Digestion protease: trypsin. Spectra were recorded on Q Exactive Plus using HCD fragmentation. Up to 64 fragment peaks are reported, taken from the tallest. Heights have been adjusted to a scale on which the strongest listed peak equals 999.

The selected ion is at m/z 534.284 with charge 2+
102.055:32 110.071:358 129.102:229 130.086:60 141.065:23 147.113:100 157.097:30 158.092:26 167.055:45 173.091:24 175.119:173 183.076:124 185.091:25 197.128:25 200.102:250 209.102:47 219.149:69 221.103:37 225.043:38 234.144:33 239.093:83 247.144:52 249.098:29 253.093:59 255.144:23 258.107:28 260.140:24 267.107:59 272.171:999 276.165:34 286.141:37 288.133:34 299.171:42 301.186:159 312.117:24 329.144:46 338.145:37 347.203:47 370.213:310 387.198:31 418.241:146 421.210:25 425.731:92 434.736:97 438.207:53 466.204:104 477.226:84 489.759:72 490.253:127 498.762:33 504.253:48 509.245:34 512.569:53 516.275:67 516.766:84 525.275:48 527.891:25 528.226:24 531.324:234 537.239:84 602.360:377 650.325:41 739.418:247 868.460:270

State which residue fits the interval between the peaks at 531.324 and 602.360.
The two peaks differ by 71.036; this matches alanine (A), residue mass 71.037.

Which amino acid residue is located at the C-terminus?
Arginine, R.

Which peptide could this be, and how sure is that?
AQEHALAATR
Conf.: 0.99

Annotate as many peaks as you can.
102.055 -> E immonium | 110.071 -> H immonium | 158.092 -> y1-NH3 | 173.091 -> int(AT) | 175.119 -> y1 | 183.076 -> b2-NH3 | 200.102 -> b2 | 209.102 -> int(HA) | 249.098 -> int(EH-H2O) | 258.107 -> int(QE) | 267.107 -> int(EH) | 276.165 -> y2 | 312.117 -> b3-NH3 | 329.144 -> b3 | 338.145 -> int(EHA) | 347.203 -> y3 | 370.213 -> y7++ | 418.241 -> y4 | 425.731 -> y8-H2O++ | 434.736 -> y8++ | 438.207 -> a4 | 466.204 -> b4 | 489.759 -> y9-H2O++ | 490.253 -> y9-NH3++ | 498.762 -> y9++ | 509.245 -> a5 | 525.275 -> parent-H2O++ | 531.324 -> y5 | 537.239 -> b5 | 602.360 -> y6 | 650.325 -> b6 | 739.418 -> y7 | 868.460 -> y8

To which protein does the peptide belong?
Myb-like domain-containing protein (AXG93_1163s1120, A0A176VWE5), residues 395 to 404.

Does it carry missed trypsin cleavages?
Zero missed sites.